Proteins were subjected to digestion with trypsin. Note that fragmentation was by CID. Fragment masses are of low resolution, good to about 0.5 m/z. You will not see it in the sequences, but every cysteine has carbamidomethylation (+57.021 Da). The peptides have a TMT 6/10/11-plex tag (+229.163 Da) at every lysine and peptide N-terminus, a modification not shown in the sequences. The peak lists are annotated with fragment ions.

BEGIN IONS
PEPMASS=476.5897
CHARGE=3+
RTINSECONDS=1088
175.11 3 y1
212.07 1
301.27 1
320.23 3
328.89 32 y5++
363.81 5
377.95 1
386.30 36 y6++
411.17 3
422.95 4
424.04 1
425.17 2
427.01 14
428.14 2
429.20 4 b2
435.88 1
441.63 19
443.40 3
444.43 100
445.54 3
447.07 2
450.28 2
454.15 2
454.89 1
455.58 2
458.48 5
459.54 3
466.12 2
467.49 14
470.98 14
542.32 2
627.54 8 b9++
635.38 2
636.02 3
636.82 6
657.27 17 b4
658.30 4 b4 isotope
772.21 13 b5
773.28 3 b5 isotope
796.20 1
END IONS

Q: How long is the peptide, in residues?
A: 10 residues long.

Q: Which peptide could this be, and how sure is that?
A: AQIDDNNPRR, probability 99%